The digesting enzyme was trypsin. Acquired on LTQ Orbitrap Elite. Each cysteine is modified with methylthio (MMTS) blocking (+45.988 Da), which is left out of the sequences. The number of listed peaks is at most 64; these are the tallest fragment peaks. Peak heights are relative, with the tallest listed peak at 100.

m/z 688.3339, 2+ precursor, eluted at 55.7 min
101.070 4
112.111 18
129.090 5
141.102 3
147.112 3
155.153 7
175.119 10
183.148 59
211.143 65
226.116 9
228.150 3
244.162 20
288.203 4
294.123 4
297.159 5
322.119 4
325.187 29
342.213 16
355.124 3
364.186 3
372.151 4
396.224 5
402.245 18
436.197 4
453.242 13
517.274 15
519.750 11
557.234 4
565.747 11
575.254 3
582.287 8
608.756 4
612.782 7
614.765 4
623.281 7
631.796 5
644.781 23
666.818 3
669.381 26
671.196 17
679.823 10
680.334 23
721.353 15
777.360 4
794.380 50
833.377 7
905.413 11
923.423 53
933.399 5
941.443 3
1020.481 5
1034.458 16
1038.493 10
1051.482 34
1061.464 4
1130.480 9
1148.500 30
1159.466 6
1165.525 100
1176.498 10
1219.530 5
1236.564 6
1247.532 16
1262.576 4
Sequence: (+26)-IANQENYDNIR - 85%
Precursor mass error: +0.3 ppm; Share of listed intensity explained: 65%; Cleavages seen: 10 of 10; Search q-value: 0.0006; Observed mass: 1374.653 Da
Peaks accounted for: imm. Q at 101.070, a1+ at 112.111, y1+ at 175.119, a2+ at 183.148, b2+ at 211.143, y2+ at 288.203, b3+ at 325.187, internal-NQE at 372.151, y3+ at 402.245, b4+ at 453.242, y4+ at 517.274, b5+ at 582.287, p-NH3++ at 679.823, y5+ at 680.334, y6-NH3+ at 777.360, y6+ at 794.380, y7-H2O+ at 905.413, y7+ at 923.423, y8-NH3+ at 1034.458, y8+ at 1051.482, y9-NH3+ at 1148.500, y9+ at 1165.525, y10-NH3+ at 1219.530, y10+ at 1236.564